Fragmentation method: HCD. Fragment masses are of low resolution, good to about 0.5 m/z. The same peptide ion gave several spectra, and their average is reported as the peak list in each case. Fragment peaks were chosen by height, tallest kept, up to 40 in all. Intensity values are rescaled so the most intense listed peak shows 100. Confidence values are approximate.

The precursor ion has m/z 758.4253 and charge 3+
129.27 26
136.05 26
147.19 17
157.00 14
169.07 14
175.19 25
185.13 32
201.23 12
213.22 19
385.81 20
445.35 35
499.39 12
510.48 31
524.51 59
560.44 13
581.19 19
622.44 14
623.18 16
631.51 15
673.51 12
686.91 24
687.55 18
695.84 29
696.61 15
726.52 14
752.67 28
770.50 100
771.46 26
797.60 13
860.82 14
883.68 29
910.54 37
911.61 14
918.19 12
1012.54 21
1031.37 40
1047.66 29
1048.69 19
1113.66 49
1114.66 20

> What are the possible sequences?
LVLLDREAHITELPLDNGVR
Reliability: 0.99

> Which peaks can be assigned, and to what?
175.19 [y1 +R], 445.35 [y4 +NGV], 560.44 [y5 +D], 673.51 [y6 +L], 770.50 [y7 +P], 385.81 [y7(2+)], 883.68 [y8 +L], 1012.54 [y9 +E], 1113.66 [y10 +T], 860.82 [y15(2+)], 918.19 [y16(2+) +D], 1031.37 [y18(2+) +LL], 213.22 [b2 +LV], 910.54 [b8], 1047.66 [b9 +H], 524.51 [b9(2+)], 581.19 [b10(2+) +I], 631.51 [b11(2+) +T], 695.84 [b12(2+) +E], 622.44 [b11-H2O(2+)], 686.91 [b12-H2O(2+)], 185.13 [a2], 771.46 [y7 isotope], 911.61 [b8 isotope], 1048.69 [b9 isotope], 1114.66 [y10 isotope]

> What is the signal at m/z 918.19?
m/z 918.19: y16(2+), the last 16 residues (DREAHITELPLDNGVR), charge 2+.